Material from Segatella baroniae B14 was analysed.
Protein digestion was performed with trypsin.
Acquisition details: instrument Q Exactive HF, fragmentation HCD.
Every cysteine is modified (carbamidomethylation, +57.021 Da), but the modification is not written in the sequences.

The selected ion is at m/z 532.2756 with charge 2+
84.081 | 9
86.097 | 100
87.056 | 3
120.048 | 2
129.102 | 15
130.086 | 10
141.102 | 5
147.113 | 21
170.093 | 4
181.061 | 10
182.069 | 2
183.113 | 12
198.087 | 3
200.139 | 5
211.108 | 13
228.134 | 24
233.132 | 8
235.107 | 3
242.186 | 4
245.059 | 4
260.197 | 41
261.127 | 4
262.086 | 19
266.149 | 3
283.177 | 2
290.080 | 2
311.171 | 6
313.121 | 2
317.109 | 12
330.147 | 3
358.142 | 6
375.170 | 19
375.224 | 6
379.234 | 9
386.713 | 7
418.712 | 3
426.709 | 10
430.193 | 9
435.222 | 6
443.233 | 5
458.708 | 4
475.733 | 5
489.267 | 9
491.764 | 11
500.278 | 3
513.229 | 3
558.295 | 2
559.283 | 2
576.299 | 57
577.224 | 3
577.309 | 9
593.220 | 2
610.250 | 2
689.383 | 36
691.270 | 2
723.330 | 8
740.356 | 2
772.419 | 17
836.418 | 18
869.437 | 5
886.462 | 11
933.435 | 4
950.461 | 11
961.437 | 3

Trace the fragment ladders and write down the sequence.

For the precursor at m/z 532.2756 in charge state 2+, the neutral mass is 1062.537 Da.

For the y series, read from the C-terminus and start from water plus a proton (19.018):
y1 147.113: +128.095 = K
y2 260.197: +113.084 = L/I
y3 375.224: +115.027 = D
y4 489.267: +114.043 = N
y5 576.299: +87.032 = S
y6 689.383: +113.084 = L/I
y7 836.418: +147.035 = M(+15.99)
y8 950.461: +114.043 = N
What remains between the final y ion and the whole peptide (MH+)? 113.08 = L/I

b ions in order from the N-terminus, measured from a proton (1.007):
b2 228.134: +227.127 = a gap (could be A + R, or L/I + N, or Q + V, in either order)
b3 375.170: +147.036 = M(+15.99)

Peptide: INM[+15.9949]ISNDLK | calculated mass: 1062.538 Da. Caveat: nothing in these steps tells L from I.

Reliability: near certain
Ion assignments: 84.081 (Imm-K-17) | 86.097 (Imm-L/I) | 87.056 (Imm-N) | 129.102 (y1-18) | 130.086 (y1-17) | 147.113 (y1) | 200.139 (a2) | 211.108 (b2-17) | 228.134 (b2) | 233.132 (int M[+15.9949]I-28) | 242.186 (y2-18) | 260.197 (y2) | 261.127 (int M[+15.9949]I) | 262.086 (int NM[+15.9949]) | 311.171 (b3-64) | 317.109 (int SND) | 358.142 (b3-17) | 375.170 (b3) | 375.224 (y3) | 386.713 (y7-64(2+)) | 418.712 (y7(2+)) | 430.193 (int ISND) | 475.733 (y8(2+)) | 489.267 (y4) | 500.278 (p-64(2+)) | 576.299 (y5) | 689.383 (y6) | 740.356 (b7-64) | 772.419 (y7-64) | 836.418 (y7) | 886.462 (y8-64) | 933.435 (y8-17) | 950.461 (y8)